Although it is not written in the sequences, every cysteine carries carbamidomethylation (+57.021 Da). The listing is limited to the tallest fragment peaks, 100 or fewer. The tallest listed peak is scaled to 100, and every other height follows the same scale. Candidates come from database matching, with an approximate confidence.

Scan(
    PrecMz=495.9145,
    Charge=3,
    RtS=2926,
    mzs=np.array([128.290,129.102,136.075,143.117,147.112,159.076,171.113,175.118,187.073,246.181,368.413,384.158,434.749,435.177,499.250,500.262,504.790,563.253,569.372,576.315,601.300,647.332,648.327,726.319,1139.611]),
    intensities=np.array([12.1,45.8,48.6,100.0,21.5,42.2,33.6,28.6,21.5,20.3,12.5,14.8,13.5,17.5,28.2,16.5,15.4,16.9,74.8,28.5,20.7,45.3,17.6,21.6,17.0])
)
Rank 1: KSEAM(ox)YLAENSVK
Confidence in the match: probable, 90%
Other possibilities: nothing close
Modifications: oxidation on M5
Mass error: +2.4 ppm
From protein: Oligopeptide-binding protein AmiA (amiA, P18791)
Residues: 132-144
Organism: Streptococcus pneumoniae
Stretches of unproven order: K1-M5, A8-S11
Assignments: 136.08 imm Y | 129.10 y1-H2O | 647.33 y6 | 499.25 b5-CH4SO | 726.32 b6 | 147.11 y1 | 246.18 y2 | 563.25 b5

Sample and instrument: Species in the dataset: Streptococcus pneumoniae TIGR4 and Streptococcus pneumoniae D39. Cleaved with trypsin. Acquisition instrument: Q Exactive HF.